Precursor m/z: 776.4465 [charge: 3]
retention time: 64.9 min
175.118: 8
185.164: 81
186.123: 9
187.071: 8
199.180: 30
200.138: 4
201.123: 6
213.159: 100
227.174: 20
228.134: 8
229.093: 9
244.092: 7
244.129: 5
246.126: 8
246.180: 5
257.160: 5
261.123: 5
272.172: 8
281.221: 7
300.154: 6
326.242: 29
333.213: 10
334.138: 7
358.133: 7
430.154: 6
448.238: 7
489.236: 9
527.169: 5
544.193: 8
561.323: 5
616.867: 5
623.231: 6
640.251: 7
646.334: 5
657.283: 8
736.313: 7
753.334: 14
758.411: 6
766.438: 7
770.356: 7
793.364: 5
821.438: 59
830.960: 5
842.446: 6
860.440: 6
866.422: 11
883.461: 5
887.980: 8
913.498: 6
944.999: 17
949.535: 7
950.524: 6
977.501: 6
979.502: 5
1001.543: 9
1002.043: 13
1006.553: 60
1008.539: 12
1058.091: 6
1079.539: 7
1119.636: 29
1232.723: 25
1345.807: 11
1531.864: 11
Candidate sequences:
* VLLLNNEGEILIGKPYLDSVK (confidence 0.99)
Modified residues: none; Precursor error: +1.2 ppm; Explained intensity: 76%; Bond coverage: 16 of 20; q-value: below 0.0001; Protein's organism: Phaeodactylum tricornutum; Neutral mass: 2326.318 Da
Peak identities:
* 246.18 = y2+ +VK
* 333.21 = y3+ +S
* 448.24 = y4+ +D
* 561.32 = y5+ +L
* 821.44 = y7+ +PY
* 949.54 = y8+ +K
* 1006.55 = y9+ +G
* 1119.64 = y10+ +I
* 1232.72 = y11+ +L
* 616.87 = y11++
* 1345.81 = y12+ +I
* 1531.86 = y14+ +GE
* 766.44 = y14++
* 830.96 = y15++ +E
* 887.98 = y16++ +N
* 945.00 = y17++ +N
* 1001.54 = y18++ +L
* 1058.09 = y19++ +L
* 213.16 = b2+ +VL
* 326.24 = b3+ +L
* 185.16 = a2+
* 186.12 = GK internal
* 187.07 = EG internal
* 199.18 = LL-CO internal
* 200.14 = LN-CO internal
* 227.17 = LL internal
* 228.13 = LN internal
* 229.09 = NN internal
* 244.09 = NE internal
* 261.12 = PY internal
* 300.15 = GEI internal
* 358.13 = NNE internal
* 430.15 = NEGE internal
* 489.24 = PYLD internal
* 1002.04 = y18++ M+1

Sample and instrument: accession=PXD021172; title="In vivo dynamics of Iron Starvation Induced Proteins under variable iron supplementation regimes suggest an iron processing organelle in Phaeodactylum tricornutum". The material is from Phaeodactylum tricornutum. Recorded for this sample: material: cells. The protease here was trypsin. The instrument used was Q Exactive Plus.